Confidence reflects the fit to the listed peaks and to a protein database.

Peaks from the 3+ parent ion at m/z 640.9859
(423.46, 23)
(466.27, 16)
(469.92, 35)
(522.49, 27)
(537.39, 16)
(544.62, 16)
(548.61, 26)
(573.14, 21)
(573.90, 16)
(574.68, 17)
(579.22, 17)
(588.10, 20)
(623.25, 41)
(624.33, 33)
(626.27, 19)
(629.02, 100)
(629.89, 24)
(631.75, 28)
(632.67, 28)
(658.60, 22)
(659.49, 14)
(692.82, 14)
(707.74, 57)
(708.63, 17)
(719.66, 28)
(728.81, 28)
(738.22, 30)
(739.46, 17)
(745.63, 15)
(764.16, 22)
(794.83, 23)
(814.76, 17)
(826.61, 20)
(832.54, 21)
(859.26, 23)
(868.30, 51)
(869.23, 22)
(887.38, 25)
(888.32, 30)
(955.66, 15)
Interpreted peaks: [(466.27, "y4"), (537.39, "y5 +A"), (631.75, "y12²⁺"), (738.22, "y14²⁺ +VI"), (868.30, "y16²⁺ +FI"), (579.22, "y16³⁺"), (548.61, "b10²⁺"), (692.82, "b13²⁺ +SDS"), (764.16, "b15²⁺ +AA"), (814.76, "b16²⁺ +T"), (888.32, "b17²⁺ +M[+15.9949]"), (728.81, "b14²⁺ or y14-H2O²⁺")]
Possible identities:
- GEFIVIHGIESDSAATM[+15.9949]K	firm
Monoisotopic mass: 1919.9299 Da
Share of listed intensity explained: 29%
Bond coverage: 9 of 17
Measured neutral mass: 1919.936 Da
Residues whose order the peaks leave open: G1-E2, F3-I4, V5-I6, H7-E10, S11-S13

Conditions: The analysed material came from Selaginella moellendorffii. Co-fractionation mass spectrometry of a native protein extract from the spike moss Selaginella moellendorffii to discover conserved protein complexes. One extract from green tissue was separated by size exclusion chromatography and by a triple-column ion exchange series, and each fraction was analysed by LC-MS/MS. Experimental condition: run type: fraction series; material: green tissue; extract: native protein extract, size exclusion chromatography; fraction: SEC fraction 04. The protease used was trypsin. What were the spectra measured on? Orbitrap Fusion Lumos. Fragment masses are of low resolution, good to about 0.5 m/z.